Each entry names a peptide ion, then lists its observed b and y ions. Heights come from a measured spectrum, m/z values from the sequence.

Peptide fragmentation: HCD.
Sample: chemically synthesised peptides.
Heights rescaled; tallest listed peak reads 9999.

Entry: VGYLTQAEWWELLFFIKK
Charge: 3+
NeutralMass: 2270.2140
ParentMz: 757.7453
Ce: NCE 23
ProductMz	Int.	label
157.0972	431	b2+
320.1605	4084	b3+
433.2445	655	b4+
769.9240	456	y11++
805.4425	1359	y12++
869.4718	2016	y13++
919.9956	9999	y14++
976.5377	5341	y15++
1058.0693	1438	y16++
1086.5801	3867	y17++
1223.7188	526	y9+
1409.7980	387	y10+

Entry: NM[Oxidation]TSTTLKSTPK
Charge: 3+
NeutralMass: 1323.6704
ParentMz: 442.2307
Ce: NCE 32
ProductMz	Int.	label
147.1128	3947	y1+
244.1656	4289	y2+
262.0856	2715	b2+
280.6738	1184	y5++
387.7396	1556	y7++
432.2453	2514	y4+
438.2635	3747	y8++
481.7795	9999	y9++
532.3033	4897	y10++
560.3402	2795	y5+
673.4243	1189	y6+
774.4720	1990	y7+
875.5197	1330	y8+
962.5517	657	y9+

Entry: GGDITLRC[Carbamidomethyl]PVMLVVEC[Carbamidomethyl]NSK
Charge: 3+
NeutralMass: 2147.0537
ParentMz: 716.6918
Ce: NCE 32
ProductMz	Int.	label
147.1128	2023	y1+
230.0771	1931	b3+
234.1448	678	y2+
343.1612	550	b4+
348.1878	1824	y3+
437.2160	417	b8++
508.2184	3979	y4+
535.2766	2793	b10++
600.7968	2040	b11++
637.2610	4533	y5+
657.3389	780	b12++
713.3940	1551	b7+
718.3408	2169	y12++
736.3294	9999	y6+
835.3978	6479	y7+
852.9333	580	y14++
873.4247	2346	b8+
903.4572	741	y15++
948.4819	3991	y8+
1069.5459	3354	b10+
1079.5223	3283	y9+
1200.5864	2031	b11+
1313.6704	1243	b12+

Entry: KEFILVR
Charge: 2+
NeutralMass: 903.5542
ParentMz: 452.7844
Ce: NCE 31
ProductMz	Int.	label
175.1190	1946	y1+
258.1448	732	b2+
274.1874	532	y2+
387.2714	1636	y3+
405.2133	359	b3+
500.3555	2060	y4+
647.4239	9999	y5+
730.4498	199	b6+
776.4665	9706	y6+

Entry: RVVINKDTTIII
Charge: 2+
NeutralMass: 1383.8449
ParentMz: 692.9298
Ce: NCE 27
ProductMz	Int.	label
132.1019	663	y1+
245.1860	2163	y2+
256.1768	514	b2+
355.2452	2051	b3+
413.2507	767	b7++
463.7745	1207	b8++
468.3293	2673	b4+
514.2984	1759	b9++
570.8404	9999	b10++
582.3722	2766	b5+
627.3824	9521	b11++
710.4672	1435	b6+
825.4941	2634	b7+
926.5418	554	b8+
1027.5895	841	b9+
1140.6736	2563	b10+

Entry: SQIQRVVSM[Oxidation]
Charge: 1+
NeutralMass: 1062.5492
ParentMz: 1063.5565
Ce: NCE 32
ProductMz	Int.	label
216.0979	6533	b2+
329.1819	4216	b3+
457.2405	2678	b4+
613.3416	9272	b5+
712.4100	2251	b6+
811.4785	2946	b7+
898.5105	9999	b8+

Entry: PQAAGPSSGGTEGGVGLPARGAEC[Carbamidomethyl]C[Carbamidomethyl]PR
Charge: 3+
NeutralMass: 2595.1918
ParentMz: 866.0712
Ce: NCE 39
ProductMz	Int.	label
175.1190	681	y1+
226.1186	9999	b2+
272.1717	1452	y2+
297.1557	6918	b3+
368.1928	1318	b4+
425.2143	314	b5+
432.2024	519	y3+
503.2213	146	y8++
587.2662	903	y10++
592.2330	1786	y4+
643.8082	202	y11++
672.3190	565	y12++
721.2756	299	y5+
721.8532	229	y13++
750.3640	336	y14++
778.8746	2978	y15++
792.3127	249	y6+
843.3959	633	y16++
849.3342	1359	y7+
893.9198	511	y17++
911.4218	112	b11+
922.4305	981	y18++
950.9413	2114	y19++
994.4573	1634	y20++
1005.4353	141	y8+
1037.9733	954	y21++
1086.4996	2744	y22++
1097.4858	273	b13+
1115.0104	3252	y23++
1150.5289	2005	y24++
1173.5251	179	y10+
1186.0475	2336	y25++
1250.0768	264	y26++